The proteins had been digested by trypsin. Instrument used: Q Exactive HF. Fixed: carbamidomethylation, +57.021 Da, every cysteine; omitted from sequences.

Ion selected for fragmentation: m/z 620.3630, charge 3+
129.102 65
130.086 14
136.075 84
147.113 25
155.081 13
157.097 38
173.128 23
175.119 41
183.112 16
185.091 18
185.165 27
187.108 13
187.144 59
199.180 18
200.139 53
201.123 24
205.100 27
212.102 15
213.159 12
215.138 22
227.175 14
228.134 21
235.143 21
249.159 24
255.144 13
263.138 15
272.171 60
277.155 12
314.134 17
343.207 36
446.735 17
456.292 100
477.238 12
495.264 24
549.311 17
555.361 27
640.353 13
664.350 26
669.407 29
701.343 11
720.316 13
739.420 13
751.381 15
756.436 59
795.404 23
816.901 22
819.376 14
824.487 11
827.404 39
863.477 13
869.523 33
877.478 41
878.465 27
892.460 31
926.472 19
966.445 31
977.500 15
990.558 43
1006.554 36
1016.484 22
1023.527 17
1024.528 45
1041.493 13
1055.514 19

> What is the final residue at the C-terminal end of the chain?
Arginine, symbol R.

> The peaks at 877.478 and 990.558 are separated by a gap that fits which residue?
For a gap of 113.080, the match is leucine or isoleucine (L/I), with residue mass 113.084.

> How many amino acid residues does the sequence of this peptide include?
It has 18 residues.

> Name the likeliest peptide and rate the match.
GGPPPEKTLILSNVIAPR (prob. 0.99)

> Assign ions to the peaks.
175.12 [y1]; 212.10 [b3]; 255.14 [y2-NH3]; 272.17 [y2]; 343.21 [y3]; 456.29 [y4]; 555.36 [y5]; 669.41 [y6]; 756.44 [y7]; 824.49 [y15++]; 869.52 [y8]; 877.48 [b9]; 990.56 [b10]